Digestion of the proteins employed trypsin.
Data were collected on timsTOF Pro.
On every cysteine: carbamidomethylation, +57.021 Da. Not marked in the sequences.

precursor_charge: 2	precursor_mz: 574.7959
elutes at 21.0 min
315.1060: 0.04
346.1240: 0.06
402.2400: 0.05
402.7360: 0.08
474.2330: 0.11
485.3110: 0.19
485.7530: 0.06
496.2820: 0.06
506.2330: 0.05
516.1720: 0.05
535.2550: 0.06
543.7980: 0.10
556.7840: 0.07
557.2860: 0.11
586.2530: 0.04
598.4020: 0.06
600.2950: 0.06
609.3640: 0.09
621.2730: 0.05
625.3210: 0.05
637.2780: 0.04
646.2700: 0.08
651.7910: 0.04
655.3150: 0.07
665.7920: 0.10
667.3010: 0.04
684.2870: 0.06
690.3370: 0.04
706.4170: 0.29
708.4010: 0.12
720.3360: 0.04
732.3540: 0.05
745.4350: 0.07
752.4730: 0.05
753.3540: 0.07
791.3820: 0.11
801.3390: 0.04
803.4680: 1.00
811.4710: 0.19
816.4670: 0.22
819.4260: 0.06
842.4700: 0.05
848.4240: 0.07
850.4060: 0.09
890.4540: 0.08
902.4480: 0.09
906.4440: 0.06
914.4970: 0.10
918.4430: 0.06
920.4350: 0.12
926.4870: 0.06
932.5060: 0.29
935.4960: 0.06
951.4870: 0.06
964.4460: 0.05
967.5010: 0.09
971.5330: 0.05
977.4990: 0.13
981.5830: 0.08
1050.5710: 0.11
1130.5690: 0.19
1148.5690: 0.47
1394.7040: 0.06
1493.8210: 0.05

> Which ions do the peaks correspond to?
346.1240 b3 | 402.2400 y7++ | 496.2820 y4 | 609.3640 y5 | 706.4170 y6 | 803.4680 y7 | 914.4970 y8-H2O | 932.5060 y8

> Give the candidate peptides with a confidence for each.
SEEPPITFTK [confident]

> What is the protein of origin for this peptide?
Cytochrome P450 86A2 (AM588_10010314, A0A0W8DU41), residues 181 to 190; number of other genes with the same peptide: 2.

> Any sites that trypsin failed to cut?
No missed sites.

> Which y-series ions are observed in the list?
y4, y5, y6, y7 and y8.